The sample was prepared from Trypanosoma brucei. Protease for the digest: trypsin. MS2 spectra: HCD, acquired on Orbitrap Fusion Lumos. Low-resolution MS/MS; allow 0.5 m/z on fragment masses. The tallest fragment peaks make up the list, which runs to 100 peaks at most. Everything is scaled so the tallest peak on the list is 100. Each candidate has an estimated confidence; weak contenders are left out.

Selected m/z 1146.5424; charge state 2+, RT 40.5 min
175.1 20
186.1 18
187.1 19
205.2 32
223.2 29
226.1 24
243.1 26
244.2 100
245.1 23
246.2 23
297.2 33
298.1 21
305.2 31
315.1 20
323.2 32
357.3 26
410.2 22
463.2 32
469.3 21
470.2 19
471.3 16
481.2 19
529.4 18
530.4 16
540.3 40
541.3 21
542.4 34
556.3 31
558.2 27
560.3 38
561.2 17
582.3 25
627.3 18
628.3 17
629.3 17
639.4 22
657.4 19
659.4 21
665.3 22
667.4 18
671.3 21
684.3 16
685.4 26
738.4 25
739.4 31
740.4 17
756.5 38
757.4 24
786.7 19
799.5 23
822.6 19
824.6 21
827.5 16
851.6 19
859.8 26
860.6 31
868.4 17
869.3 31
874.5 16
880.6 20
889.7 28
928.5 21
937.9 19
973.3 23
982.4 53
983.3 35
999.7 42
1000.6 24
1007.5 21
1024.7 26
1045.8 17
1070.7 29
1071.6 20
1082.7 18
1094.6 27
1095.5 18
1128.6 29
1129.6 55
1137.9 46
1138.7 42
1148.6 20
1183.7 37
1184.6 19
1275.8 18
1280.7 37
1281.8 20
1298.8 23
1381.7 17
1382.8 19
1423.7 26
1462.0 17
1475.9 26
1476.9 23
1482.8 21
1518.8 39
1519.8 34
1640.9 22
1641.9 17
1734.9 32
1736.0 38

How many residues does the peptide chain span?
It has 22 residues.

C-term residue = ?
K, that is, lysine.

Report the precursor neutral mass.
From (m/z − 1.00728) × 2 we get 2291.070 Da.

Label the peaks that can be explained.
m/z 226.1: y2-H2O
m/z 244.2: y2
m/z 357.3: y3
m/z 469.3: b5-H2O
m/z 540.3: b6-H2O
m/z 542.4: y5
m/z 558.2: b6
m/z 627.3: b7-H2O
m/z 671.3: y6
m/z 799.5: y7
m/z 824.6: y15++
m/z 928.5: y8
m/z 999.7: y9
m/z 1000.6: y9 M+1
m/z 1024.7: y20++
m/z 1070.7: y10
m/z 1071.6: y10 M+1
m/z 1137.9: parent-H2O++
m/z 1183.7: y11
m/z 1184.6: y11 M+1
m/z 1298.8: y12
m/z 1462.0: y13
m/z 1518.8: y14
m/z 1519.8: y14 M+1
m/z 1734.9: y16
m/z 1736.0: y16 M+1

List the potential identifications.
EDAGNASEGYDLAAEKEANLPK 99%

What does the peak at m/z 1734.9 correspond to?
At m/z 1734.9: y16, corresponding to the last 16 residues (SEGYDLAAEKEANLPK), charge 1+.

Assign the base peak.
The peak at m/z 244.2 is assigned to y2, which represents the last 2 residues (PK), charge 1+.